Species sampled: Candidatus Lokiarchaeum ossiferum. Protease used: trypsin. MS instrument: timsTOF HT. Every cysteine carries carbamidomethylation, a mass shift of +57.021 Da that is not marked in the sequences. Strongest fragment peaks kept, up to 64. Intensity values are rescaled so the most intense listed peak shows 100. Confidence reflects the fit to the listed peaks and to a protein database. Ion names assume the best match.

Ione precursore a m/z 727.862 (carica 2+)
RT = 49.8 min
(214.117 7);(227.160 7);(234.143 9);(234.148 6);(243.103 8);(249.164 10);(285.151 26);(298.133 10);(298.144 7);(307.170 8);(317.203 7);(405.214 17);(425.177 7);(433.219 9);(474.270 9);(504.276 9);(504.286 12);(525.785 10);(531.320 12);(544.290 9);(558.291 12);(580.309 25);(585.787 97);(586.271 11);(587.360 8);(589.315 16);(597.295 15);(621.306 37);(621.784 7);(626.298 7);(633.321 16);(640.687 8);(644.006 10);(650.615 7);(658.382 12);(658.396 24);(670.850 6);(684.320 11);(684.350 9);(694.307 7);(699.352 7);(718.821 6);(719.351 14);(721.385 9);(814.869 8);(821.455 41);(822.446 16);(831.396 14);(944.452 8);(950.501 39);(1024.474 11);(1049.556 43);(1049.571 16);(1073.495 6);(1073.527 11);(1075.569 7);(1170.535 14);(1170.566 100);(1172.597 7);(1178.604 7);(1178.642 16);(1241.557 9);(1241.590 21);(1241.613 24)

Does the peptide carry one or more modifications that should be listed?
The answer is no.

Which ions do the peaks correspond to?
234.143  y2 +SK
597.295  y5 +SFE
684.320  y6 +S
831.396  y7 +F
1073.527  y9 +EL
1170.566  y10 +P
585.787  y10++
1241.613  y11 +A
621.306  y11++
670.850  y12++ +V
214.117  b2 +NV
285.151  b3 +A
719.351  p-NH3++

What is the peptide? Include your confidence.
  NVAPELFSSFESK (99%)

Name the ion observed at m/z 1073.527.
m/z 1073.527 is assigned as y9, that is, the last 9 residues (ELFSSFESK), charge 1+.

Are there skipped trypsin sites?
None.

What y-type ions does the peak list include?
y2, y5, y6, y7, y9, y10, y11 and y12.

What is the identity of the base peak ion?
The ion observed at m/z 1170.566 is y10. It represents the last 10 residues (PELFSSFESK), charge 1+.